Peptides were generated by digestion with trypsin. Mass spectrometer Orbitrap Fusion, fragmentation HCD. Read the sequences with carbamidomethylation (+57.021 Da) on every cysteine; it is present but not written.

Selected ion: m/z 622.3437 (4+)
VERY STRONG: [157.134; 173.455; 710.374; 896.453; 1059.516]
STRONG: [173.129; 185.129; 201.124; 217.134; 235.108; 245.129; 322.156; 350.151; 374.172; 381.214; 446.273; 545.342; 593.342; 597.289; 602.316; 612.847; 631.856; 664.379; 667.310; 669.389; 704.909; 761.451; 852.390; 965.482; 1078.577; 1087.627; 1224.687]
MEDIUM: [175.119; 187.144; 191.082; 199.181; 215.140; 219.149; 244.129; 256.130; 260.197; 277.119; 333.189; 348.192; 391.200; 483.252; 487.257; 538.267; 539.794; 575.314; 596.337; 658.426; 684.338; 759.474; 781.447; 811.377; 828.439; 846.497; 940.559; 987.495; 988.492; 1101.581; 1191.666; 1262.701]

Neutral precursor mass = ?
2485.346 Da, found by subtracting 1.00728 from the m/z and multiplying the difference by 4.

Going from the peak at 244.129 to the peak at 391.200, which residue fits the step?
The distance between the peaks is 147.071, which fits the residue mass of phenylalanine (F), 147.068.

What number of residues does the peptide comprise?
It has 21 residues.

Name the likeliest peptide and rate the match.
KDFFEQGILALHFNRPLEAIK (prob. 99%)

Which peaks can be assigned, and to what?
* 244.129 = b2
* 260.197 = y2
* 374.172 = b3-NH3
* 391.200 = b3
* 538.267 = b4
* 612.847 = y10++
* 667.310 = b5
* 669.389 = y11++
* 704.909 = y12++
* 761.451 = y13++
* 846.497 = y15++
* 852.390 = b7
* 940.559 = y8
* 965.482 = b8
* 1087.627 = y9
* 1224.687 = y10
Probable second peptide in the scan: AIYWLSEFSK/2 at m/z 622.32, with b2 185.129, b3 348.192, y3 381.214, y5 597.289, y6 710.374, y7 896.453, y8 1059.516